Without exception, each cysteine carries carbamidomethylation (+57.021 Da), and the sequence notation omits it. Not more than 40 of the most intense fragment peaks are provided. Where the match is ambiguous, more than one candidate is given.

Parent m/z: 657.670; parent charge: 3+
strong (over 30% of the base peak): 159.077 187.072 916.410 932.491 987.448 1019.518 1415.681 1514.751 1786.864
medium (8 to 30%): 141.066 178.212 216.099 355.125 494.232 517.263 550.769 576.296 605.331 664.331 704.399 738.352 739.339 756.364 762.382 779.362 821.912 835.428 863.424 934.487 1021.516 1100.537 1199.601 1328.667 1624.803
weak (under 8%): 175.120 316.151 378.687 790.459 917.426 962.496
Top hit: QTQAVNNPVSPMVTDTIR - 0.90
Modified residues: none
Elemental formula: C82H139N25O29S
Calculated monoisotopic mass: 1969.9891 Da
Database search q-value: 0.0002
From protein: Microtubule-associated protein Jupiter isoform X1 (LOC113499691, A0A7E5W739)
Position in protein: 106-123
Observed mass: 1969.988 Da
Explained peaks: 175.120: y(1) | 605.331: y(5) | 704.399: y(6) | 835.428: y(7) | 932.491: y(8) | 1019.518: y(9) | 756.364: b(7) | 738.352: b(7)-H2O | 739.339: b(7)-NH3 | 934.487: b(9)-H2O | 1021.516: b(10)-H2O | 316.151: int(VTD)

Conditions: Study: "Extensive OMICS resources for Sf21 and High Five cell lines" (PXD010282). The study's record names Spodoptera frugiperda and Trichoplusia ni. Sample details: strain: High Five; material: cells; extract: tryptic peptides, high pH reversed-phase prefractionated; method: MaxQuant Andromeda peak list, HCD FTMS. The proteins underwent trypsin digestion. Note that fragments of known charge are reported as if singly charged.